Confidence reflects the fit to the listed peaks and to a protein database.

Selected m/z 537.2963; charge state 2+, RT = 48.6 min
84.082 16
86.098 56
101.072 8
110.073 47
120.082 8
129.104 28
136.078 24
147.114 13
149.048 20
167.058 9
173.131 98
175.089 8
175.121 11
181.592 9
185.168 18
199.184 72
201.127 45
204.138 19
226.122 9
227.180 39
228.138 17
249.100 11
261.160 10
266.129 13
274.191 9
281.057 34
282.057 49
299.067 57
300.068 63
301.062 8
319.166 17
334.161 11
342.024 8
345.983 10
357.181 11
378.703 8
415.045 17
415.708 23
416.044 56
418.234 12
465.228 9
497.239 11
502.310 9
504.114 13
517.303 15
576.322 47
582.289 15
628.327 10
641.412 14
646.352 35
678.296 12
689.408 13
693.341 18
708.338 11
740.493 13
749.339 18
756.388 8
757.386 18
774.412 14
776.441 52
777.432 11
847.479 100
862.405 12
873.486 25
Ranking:
1. TVVQEVVDGK [99%]
Modified residues: none
Elemental formula: C46H80N12O17
Theoretical neutral mass: 1072.5764 Da
Bonds covered: 8 of 9
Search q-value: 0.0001
Source protein: Keratin, type I cytoskeletal 20 (KRT20, P35900)
Species: Homo sapiens
Precursor neutral mass: 1072.578 Da
Peak annotations: 84.082 imm(K-NH3), 101.072 imm(Q), 129.104 y1-H2O+, 147.114 y1+, 173.131 a2+, 201.127 b2+, 204.138 y2+, 319.166 y3+, 357.181 VQE internal, 378.703 y7-H2O++, 418.234 y4+, 517.303 y5+, 646.352 y6+, 757.386 y7-NH3+, 774.412 y7+, 873.486 y8+
Apparently also in the isolation window: LLASINSTVR/2 at m/z 537.32, with 175.121 y1+, 227.180 b2+, 274.191 y2+, 576.322 y5+, 689.408 y6+, 776.441 y7+, 847.479 y8+

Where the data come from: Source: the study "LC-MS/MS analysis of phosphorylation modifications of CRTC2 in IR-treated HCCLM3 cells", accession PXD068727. The sample is from Homo sapiens. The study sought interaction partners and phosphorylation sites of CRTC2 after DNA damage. Sample details: strain: HCCLM3; material: cells; treatment: ionizing irradiation; extract: CRTC2 pull-down, tryptic digest. The digest was prepared with trypsin. MS instrument: Orbitrap Eclipse | fragmentation: HCD.